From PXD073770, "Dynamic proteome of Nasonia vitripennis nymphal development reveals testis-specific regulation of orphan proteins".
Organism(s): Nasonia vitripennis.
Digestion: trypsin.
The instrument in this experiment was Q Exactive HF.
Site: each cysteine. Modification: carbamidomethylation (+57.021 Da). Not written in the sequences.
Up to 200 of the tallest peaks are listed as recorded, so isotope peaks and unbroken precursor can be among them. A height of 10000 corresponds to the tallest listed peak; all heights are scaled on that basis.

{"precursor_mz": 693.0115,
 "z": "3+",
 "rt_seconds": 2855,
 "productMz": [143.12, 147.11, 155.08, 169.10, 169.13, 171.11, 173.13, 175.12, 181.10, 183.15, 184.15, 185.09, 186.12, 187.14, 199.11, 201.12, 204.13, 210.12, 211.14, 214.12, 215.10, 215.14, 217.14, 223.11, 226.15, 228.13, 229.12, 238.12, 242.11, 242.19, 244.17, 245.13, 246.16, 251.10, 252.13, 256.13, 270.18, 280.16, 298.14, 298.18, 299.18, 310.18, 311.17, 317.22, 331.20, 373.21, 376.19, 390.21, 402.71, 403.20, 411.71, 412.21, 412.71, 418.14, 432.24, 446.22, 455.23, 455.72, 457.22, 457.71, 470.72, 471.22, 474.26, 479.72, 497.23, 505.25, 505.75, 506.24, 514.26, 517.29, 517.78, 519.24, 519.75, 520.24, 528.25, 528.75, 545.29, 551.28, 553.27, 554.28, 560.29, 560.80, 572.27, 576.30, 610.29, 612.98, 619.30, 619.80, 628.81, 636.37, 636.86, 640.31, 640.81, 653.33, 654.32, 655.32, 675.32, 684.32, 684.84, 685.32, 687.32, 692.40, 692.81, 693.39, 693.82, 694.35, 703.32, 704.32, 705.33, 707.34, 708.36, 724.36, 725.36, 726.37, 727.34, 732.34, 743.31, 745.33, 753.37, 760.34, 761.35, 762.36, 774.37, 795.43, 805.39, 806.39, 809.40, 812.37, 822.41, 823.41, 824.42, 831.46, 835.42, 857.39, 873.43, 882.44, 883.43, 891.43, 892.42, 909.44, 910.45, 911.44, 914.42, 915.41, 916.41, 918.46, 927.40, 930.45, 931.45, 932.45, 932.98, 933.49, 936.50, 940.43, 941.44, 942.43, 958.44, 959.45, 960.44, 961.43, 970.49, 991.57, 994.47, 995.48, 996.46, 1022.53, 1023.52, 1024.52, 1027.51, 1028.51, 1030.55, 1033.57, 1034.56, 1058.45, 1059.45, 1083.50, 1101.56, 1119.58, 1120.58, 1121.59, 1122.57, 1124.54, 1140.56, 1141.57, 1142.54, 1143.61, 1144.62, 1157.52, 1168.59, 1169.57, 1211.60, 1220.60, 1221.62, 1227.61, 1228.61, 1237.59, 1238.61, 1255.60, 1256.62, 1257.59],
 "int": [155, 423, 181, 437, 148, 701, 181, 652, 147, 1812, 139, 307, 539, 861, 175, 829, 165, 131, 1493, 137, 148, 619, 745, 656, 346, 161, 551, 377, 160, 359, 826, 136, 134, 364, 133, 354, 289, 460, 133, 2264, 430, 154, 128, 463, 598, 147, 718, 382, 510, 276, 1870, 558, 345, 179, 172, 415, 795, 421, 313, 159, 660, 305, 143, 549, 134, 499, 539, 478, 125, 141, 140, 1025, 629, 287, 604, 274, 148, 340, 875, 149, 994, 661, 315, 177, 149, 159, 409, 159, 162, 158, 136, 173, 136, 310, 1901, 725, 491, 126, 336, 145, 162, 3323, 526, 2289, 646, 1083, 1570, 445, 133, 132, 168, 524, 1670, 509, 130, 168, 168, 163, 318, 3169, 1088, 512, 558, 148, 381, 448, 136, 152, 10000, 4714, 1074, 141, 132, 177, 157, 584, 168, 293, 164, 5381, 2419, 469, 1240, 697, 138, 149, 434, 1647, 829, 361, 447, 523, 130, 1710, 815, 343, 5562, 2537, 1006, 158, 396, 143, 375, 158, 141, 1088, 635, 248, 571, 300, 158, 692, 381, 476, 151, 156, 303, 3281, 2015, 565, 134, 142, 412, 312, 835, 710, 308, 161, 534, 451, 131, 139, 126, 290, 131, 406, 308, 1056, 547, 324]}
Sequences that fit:
  NVRDSMGPTPLSPATYTNR 0.99
Modified residues: none; Error: +3.3 ppm; Explained intensity: 67%; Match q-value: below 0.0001; Taxon: Nasonia vitripennis; Observed mass: 2076.013 Da; Order not shown by the fragments: N1-V2, R3-S5, T17-N18
Explained peaks:
internal-GP: 155.08
internal-PA: 169.10
internal-PT-CO: 171.11
internal-LS-CO: 173.13
y1: 175.12
internal-PT-H2O: 181.10
internal-PL-CO: 183.15
internal-PL-CO isotope: 184.15
internal-SP: 185.09
a2: 186.12
internal-PT: 199.11
internal-LS: 201.12
internal-PL: 211.14
b2: 214.12
internal-GPT-H2O: 238.12
internal-GPT: 256.13
internal-PLS-H2O: 280.16
internal-PLS: 298.18
internal-PLS isotope: 299.18
y3: 390.21
y7-H2O^2+: 402.71
y7^2+: 411.71
y7^2+ isotope: 412.21
y7^2+ 2nd isotope: 412.71
y8-H2O^2+: 446.22
y8^2+: 455.23
b9-H2O^2+: 470.72
b9-H2O^2+ isotope: 471.22
b9^2+: 479.72
b10-H2O^2+: 519.24
b10-H2O^2+ isotope: 519.75
b10^2+: 528.25
b10^2+ isotope: 528.75
y10-H2O^2+: 551.28
y4: 553.27
y4 isotope: 554.28
y10^2+: 560.29
y10^2+ isotope: 560.80
b5: 572.27
b12-H2O^2+: 619.30
b12-H2O^2+ isotope: 619.80
y5: 654.32
y5 isotope: 655.32
prec-NH3^3+: 687.32
b6: 703.32
b6 isotope: 704.32
y6-H2O: 707.34
y6: 725.36
y6 isotope: 726.37
a7: 732.34
b7-NH3: 743.31
y14^2+: 753.37
b7: 760.34
b7 isotope: 761.35
y7-NH3: 805.39
y7: 822.41
y7 isotope: 823.41
y7 2nd isotope: 824.42
b8: 857.39
y8-H2O: 891.43
y8-H2O isotope: 892.42
y8: 909.44
y8 isotope: 910.45
a9: 930.45
a9 isotope: 931.45
a9 2nd isotope: 932.45
b9-H2O: 940.43
b9-H2O isotope: 941.44
b9: 958.44
b9 isotope: 959.45
b9 2nd isotope: 960.44
y9: 1022.53
y9 isotope: 1023.52
y9 2nd isotope: 1024.52
y10-H2O: 1101.56
y10: 1119.58
y10 isotope: 1120.58
y10 2nd isotope: 1121.59
b11: 1168.59
a12: 1227.61
a12 isotope: 1228.61
b12-H2O: 1237.59
b12: 1255.60